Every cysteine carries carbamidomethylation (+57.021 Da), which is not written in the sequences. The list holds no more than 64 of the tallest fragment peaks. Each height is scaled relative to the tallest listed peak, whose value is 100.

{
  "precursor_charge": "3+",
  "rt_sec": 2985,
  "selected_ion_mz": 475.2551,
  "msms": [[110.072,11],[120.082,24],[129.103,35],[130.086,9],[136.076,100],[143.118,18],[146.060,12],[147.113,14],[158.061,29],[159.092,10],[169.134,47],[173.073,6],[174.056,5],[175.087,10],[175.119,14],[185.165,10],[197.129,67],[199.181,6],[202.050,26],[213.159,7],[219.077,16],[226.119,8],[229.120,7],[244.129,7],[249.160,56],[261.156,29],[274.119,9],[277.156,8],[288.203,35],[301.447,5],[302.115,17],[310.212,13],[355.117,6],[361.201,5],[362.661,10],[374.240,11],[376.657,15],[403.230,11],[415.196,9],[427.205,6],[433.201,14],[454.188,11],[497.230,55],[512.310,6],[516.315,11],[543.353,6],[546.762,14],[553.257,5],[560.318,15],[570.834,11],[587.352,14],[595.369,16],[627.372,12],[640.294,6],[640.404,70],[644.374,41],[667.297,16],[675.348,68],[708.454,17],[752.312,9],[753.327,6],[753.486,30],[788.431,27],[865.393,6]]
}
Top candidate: GCHVVNIGALDLR
Match probability: 0.99
Calculated mass: 1422.7402 Da | Error: +2.3 ppm | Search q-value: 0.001 | Protein match: Plastin-3 (pls3, Q6DG81) | Position in protein: 204-216 | Taxon: Danio rerio
Assigned peaks: 110.072 [H immonium]; 175.119 [y1]; 288.203 [y2]; 355.117 [b3]; 403.230 [y3]; 454.188 [b4]; 516.315 [y4]; 553.257 [b5]; 587.352 [y5]; 644.374 [y6]; 667.297 [b6]; 675.348 [y12-NH3 2+]

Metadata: Sample organism: Danio rerio. The sample: material: gastrointestinal tract. Digest: trypsin. Setup: Q Exactive HF, HCD.